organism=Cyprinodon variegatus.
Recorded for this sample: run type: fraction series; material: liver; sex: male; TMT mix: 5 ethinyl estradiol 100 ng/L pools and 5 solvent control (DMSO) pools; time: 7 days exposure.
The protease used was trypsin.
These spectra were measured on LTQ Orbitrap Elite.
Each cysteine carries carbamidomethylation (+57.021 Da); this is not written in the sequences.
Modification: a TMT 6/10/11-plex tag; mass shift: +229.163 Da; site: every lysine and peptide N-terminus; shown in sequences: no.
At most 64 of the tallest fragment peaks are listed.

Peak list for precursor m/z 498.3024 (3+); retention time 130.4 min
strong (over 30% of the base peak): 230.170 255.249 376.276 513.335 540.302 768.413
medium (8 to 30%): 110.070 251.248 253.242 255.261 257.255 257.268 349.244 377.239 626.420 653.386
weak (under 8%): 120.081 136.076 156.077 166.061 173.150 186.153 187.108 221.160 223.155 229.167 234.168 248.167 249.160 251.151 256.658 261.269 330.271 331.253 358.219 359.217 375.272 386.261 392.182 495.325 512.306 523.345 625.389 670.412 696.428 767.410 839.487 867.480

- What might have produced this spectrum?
  FYLDVLHK
Match probability: 99%

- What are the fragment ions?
  376.276: y1, 513.335: y2, 626.420: y3, 377.239: b1, 540.302: b2, 653.386: b3, 768.413: b4, 867.480: b5, 495.325: y2-H2O, 349.244: a1, 512.306: a2, 625.389: a3, 839.487: a5, 223.155: int. LH-CO, 251.151: int. LH, 392.182: int. YLD, 110.070: immonium H, 120.081: immonium F, 136.076: immonium Y, 230.170: cleaved tag

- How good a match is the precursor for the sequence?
  Computed m/z 498.3025, giving -0.1 ppm error.

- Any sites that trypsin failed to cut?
  No site was missed.